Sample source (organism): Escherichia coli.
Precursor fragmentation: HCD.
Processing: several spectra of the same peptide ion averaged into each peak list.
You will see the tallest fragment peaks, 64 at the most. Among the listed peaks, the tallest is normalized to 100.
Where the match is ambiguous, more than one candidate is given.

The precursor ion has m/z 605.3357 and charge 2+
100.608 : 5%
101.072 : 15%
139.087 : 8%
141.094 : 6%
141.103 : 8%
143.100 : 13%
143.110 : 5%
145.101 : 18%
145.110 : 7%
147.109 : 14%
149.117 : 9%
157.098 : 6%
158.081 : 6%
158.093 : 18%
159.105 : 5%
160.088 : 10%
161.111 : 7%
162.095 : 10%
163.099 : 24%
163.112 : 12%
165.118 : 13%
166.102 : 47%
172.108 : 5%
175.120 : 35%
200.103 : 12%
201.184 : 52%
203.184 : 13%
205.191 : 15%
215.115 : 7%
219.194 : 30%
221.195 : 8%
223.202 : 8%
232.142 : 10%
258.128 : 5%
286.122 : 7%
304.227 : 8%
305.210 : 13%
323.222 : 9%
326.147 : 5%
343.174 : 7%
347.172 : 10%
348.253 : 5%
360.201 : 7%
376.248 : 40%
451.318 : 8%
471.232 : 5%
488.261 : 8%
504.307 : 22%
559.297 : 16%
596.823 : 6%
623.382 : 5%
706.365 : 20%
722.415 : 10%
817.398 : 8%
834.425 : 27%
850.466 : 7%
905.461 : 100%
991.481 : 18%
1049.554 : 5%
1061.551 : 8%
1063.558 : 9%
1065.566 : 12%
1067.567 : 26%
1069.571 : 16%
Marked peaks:
175.120  y1+
232.142  y2+
360.201  y3+
488.261  y4+
559.297  y5+
706.365  y6+
834.425  y7+
376.248  b1+
504.307  b2+
722.415  b4+
158.093  y1-NH3+
215.115  y2-NH3+
343.174  y3-NH3+
471.232  y4-NH3+
817.398  y7-NH3+
348.253  a1+
623.382  a3+
596.823  parent-NH3++
347.172  int(QFA)
101.072  Q immonium
305.210  cleaved tag
What it could be:
1. [+304.2054]-AQFAQQGR	99%
Modified residues: an iTRAQ 8-plex tag on the N-terminus
Molecular formula: C45[13C]7H84N17[15N]O15
Calculated mass: 1208.6569 Da
Explained intensity: 32%
Bond coverage: 7 of 7
Protein: D-serine dehydratase (dsdA, P00926)
Position in protein: 257-264